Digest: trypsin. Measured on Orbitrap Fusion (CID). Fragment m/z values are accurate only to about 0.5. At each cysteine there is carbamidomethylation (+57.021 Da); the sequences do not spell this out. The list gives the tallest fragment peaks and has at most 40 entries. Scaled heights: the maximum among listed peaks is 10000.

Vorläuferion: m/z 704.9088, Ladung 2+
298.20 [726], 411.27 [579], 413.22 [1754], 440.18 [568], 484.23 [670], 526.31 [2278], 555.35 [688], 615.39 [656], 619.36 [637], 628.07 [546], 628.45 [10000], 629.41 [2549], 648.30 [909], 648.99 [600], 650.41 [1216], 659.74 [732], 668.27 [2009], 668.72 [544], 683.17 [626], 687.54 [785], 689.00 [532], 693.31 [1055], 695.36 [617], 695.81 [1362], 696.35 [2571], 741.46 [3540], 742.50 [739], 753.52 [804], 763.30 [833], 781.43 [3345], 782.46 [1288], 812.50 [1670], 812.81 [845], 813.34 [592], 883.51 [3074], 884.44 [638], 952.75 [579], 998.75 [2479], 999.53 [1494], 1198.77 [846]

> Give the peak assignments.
[(298.20, "b3"), (411.27, "b4"), (526.31, "b5"), (628.45, "y6"), (629.41, "y6 M+1"), (648.30, "y13(2+)"), (650.41, "b7-H2O"), (668.27, "b7"), (695.81, "parent-H2O(2+)"), (741.46, "y7"), (742.50, "y7 M+1"), (753.52, "a8"), (781.43, "b8"), (782.46, "b8 M+1"), (812.50, "y8"), (883.51, "y9"), (884.44, "y9 M+1"), (998.75, "y10"), (1198.77, "y12")]

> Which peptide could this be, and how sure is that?
LPSLDAALPAALTR (very high)

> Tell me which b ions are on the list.
b3, b4, b5, b7 and b8.

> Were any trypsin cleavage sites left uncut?
No missed cleavages.

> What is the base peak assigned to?
m/z 628.45 is assigned as y6, that is, the last 6 residues (PAALTR), charge 1+.